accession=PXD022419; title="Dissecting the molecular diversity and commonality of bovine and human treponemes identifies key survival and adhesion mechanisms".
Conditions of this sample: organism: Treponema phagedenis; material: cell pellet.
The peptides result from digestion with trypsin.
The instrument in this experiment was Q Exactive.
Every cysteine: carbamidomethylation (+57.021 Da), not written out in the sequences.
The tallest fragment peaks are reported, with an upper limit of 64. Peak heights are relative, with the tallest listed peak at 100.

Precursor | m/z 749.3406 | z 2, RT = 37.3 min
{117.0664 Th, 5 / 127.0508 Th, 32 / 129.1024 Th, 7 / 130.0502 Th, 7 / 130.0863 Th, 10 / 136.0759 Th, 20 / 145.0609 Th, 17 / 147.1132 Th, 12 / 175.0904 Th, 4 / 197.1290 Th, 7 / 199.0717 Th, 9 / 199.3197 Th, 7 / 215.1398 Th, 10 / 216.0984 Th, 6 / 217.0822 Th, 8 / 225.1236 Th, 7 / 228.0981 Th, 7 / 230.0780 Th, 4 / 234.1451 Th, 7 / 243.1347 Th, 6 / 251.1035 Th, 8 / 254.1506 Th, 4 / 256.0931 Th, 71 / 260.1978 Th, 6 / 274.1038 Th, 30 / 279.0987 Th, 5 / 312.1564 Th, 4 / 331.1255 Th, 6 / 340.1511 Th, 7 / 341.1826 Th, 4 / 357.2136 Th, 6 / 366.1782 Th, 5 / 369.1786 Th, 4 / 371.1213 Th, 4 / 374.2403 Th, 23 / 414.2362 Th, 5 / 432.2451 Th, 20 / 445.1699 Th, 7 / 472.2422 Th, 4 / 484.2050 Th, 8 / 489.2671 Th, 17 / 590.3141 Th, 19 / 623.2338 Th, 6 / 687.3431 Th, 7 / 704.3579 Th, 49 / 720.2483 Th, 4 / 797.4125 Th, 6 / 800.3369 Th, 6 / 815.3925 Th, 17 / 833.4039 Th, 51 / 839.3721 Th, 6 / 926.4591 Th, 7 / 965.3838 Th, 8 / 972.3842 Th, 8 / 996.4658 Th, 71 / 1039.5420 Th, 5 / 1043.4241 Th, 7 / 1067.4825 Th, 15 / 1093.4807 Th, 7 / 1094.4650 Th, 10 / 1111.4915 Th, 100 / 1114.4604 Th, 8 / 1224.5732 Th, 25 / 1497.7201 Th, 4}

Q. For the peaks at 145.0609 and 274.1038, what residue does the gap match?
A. Spacing 129.0429 -> glutamate (E), residue mass 129.0426.

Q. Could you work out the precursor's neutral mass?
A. 1496.667 Da, found by subtracting 1.00728 from the m/z and multiplying the difference by 2.

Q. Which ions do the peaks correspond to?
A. 1111.4915: y9 | 996.4658: y8 | 256.0931: b3-H2O | 833.4039: y7 | 704.3579: y6 | 127.0508: b2-H2O | 274.1038: b3 | 1224.5732: y10 | 374.2403: y3 | 136.0759: imm. Y | 590.3141: y5 | 489.2671: y4 | 815.3925: y7-H2O | 145.0609: b2 | 147.1132: y1 | 1094.4650: y9-NH3 | 130.0863: y1-NH3 | 215.1398: EL-CO internal | 199.0717: SE-H2O internal | 484.2050: b5-H2O | 251.1035: DY-CO internal | 217.0822: SE internal | 225.1236: EL-H2O internal | 445.1699: NTDN internal | 1093.4807: y9-H2O | 129.1024: y1-H2O | 331.1255: NTD internal | 260.1978: y2 | 357.2136: y3-NH3 | 243.1347: EL internal | 216.0984: NT internal | 279.0987: DY internal | 117.0664: a2 | 230.0780: DN internal | 369.1786: b4-H2O | 472.2422: y4-NH3

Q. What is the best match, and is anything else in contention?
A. {"GSELDYENTDNIK": "near certain"}

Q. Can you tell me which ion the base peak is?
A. m/z 1111.4915 is assigned as y9, that is, the last 9 residues (DYENTDNIK), charge 1+.

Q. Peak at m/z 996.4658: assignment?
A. The ion at m/z 996.4658 is y8, corresponding to the last 8 residues (YENTDNIK), charge 1+.

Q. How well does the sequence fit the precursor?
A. The m/z calculates to 749.3388, so the error is +2.4 ppm.

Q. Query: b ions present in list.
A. b2 and b3.